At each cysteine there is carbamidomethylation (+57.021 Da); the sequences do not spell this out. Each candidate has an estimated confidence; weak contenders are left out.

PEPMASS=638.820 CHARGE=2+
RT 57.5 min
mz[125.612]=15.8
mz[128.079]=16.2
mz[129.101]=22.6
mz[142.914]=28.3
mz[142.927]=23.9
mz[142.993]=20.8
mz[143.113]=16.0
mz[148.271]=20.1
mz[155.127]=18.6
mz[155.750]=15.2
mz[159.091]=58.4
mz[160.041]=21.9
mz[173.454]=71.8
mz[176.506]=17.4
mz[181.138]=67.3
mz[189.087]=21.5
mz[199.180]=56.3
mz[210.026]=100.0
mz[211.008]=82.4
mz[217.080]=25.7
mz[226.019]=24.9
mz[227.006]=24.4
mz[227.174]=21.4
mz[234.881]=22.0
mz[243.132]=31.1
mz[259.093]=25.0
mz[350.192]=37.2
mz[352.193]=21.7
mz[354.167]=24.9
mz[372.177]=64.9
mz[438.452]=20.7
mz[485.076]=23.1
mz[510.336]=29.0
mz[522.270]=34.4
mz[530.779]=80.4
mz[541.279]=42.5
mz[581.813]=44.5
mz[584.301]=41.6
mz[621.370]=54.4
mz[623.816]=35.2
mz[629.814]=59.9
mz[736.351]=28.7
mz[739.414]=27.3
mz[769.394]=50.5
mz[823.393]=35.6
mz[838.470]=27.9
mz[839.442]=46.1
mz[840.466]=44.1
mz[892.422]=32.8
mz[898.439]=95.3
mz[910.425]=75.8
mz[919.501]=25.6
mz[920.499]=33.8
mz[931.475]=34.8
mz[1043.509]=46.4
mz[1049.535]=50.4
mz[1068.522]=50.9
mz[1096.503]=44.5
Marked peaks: y1 +R[Label:13C(6)] 181.138, y4 +SSW 541.279, y6 +EV 769.394, y7 +E 898.439, y8^2 +R[Label:13C(6)] 530.779, b2 +SE 217.080, b6 736.351, b7 +S 823.393, b8 +S 910.425, b9 +W 1096.503, y2-NH3 350.192, y8-NH3^2 522.270, b8-H2O 892.422, a2 189.087, p-H2O^2 629.814, imm(W) 159.091
Proposed peptides:
1) SER[Label:13C(6)]EEVSSWR[Label:13C(6)] | confident
PTMs: a heavy SILAC label on R3 and a heavy SILAC label on R10 | Molecular formula: C40[13C]12H81N17O20 | Calculated mass: 1275.6246 Da | Share of listed intensity explained: 35% | Bonds covered: 7 of 9 | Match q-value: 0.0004 | From protein: Eukaryotic translation initiation factor 3 subunit A (EIF3A, Q14152) | Location: 1302-1311 | Protein's organism: Homo sapiens | Neutral mass: 1275.625 Da | Residues whose order the peaks leave open: S1-E2, E5-V6

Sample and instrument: Organism(s): Homo sapiens. Sample conditions: strain: HEK293T; material: cells; extract: FLAG pull-down of PP7-tagged RNA. The peptides come from proteins digested with trypsin. Instrument and fragmentation method: Orbitrap Fusion, HCD.